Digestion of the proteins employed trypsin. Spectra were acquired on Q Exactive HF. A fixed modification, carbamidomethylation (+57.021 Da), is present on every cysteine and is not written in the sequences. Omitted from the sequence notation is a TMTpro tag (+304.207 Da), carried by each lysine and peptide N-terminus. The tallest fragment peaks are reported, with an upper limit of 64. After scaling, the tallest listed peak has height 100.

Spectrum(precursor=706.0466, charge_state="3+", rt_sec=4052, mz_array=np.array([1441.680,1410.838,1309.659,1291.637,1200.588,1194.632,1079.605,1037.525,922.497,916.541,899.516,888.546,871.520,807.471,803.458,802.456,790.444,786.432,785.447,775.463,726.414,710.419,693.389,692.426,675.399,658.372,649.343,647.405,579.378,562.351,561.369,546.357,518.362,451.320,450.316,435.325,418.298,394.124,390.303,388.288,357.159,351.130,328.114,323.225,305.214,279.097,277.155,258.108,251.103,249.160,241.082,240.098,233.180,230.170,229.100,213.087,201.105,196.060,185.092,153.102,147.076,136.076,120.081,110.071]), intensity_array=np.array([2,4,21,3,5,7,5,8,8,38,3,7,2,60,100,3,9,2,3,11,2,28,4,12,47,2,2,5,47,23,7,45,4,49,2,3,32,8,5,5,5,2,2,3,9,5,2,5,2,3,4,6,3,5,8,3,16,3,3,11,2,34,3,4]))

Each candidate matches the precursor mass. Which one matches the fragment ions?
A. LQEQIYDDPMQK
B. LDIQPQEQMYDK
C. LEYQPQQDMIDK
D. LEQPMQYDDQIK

Answer A: LQEQIYDDPMQK.

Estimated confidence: 0.99
Peaks accounted for:
ion	m/z
immonium Y	136.076
int(DP-CO)	185.092
int(PM-CO)	201.105
int(DP)	213.087
int(PM)	229.100
int(QE-H2O)	240.098
int(IY-CO)	249.160
int(YD-CO)	251.103
int(QE)	258.108
int(IY)	277.155
int(YD)	279.097
tag ion	305.214
int(DDP)	328.114
int(PMQ)	357.159
a1	390.303
int(YDD)	394.124
b1	418.298
y1	451.320
a2	518.362
b2	546.357
y2-H2O	561.369
y2-NH3	562.351
y2	579.378
a3	647.405
b3-NH3	658.372
b3	675.399
y3-NH3	693.389
y3	710.419
a4	775.463
b4-H2O	785.447
b4-NH3	786.432
y4-NH3	790.444
b4	803.458
y4	807.471
a5	888.546
b5-NH3	899.516
b5	916.541
y5	922.497
y6	1037.525
b6	1079.605
b7	1194.632
y7	1200.588
b8-H2O	1291.637
b8	1309.659